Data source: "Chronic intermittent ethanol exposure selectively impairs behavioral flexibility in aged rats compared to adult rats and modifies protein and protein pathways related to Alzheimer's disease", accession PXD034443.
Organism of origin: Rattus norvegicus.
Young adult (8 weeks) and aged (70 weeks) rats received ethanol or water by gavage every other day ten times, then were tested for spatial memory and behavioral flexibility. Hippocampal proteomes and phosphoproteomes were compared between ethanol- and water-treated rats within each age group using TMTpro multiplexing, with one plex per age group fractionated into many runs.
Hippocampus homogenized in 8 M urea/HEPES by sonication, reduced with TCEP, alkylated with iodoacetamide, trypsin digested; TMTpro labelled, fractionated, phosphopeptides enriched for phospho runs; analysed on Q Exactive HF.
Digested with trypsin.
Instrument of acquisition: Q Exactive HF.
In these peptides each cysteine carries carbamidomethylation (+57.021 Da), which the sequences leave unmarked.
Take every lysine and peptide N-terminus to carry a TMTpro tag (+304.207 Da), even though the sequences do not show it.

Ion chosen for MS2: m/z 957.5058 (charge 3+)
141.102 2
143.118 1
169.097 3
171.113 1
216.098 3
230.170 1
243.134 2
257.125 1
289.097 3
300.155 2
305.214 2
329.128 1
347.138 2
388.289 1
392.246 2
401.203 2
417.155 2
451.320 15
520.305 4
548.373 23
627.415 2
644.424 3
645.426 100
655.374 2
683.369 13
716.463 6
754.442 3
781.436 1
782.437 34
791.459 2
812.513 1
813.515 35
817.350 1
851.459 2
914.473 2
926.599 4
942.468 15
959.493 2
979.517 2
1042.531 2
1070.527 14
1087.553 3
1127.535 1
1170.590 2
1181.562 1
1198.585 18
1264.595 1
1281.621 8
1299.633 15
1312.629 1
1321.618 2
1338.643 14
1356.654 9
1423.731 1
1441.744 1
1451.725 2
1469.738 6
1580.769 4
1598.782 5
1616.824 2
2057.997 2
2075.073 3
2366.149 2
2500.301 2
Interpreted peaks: {"451.320": "y1 +K", "548.373": "y2 +P", "645.426": "y3 +P", "716.463": "y4 +A", "813.515": "y5 +P", "926.599": "y6 +L", "392.246": "b1 +S", "520.305": "b2 +Q", "683.369": "b3 +Y", "782.437": "b4 +V", "942.468": "b5 +C", "1070.527": "b6 +Q", "1198.585": "b7 +Q", "1299.633": "b8 +T", "1356.654": "b9 +G", "1469.738": "b10 +L", "1598.782": "b11 +E", "2057.997": "b15", "627.415": "y3-18", "1181.562": "b7-17", "1281.621": "b8-18", "1338.643": "b9-18", "1451.725": "b10-18", "1580.769": "b11-18", "655.374": "a3", "754.442": "a4", "914.473": "a5", "1042.531": "a6", "1170.590": "a7", "1441.744": "a10", "141.102": "internal PA-28", "143.118": "internal GL-28", "169.097": "internal PA", "171.113": "internal GL", "216.098": "internal SQ", "243.134": "internal LE", "257.125": "internal QQ", "289.097": "internal CQ", "300.155": "internal GLE", "329.128": "internal MSQ-18", "347.138": "internal MSQ", "401.203": "internal TGLE", "417.155": "internal CQQ", "305.214": "whole tag"}
Best hit: SQYVCQQTGLEMSQLPAPPK
P(correct): 99%
Not ruled out: nothing close
Molecular formula: C113[13C]14H206N28[15N]4O38S2; Explained intensity: 92%; Bond coverage: 17 of 19; Measured neutral mass: 2869.496 Da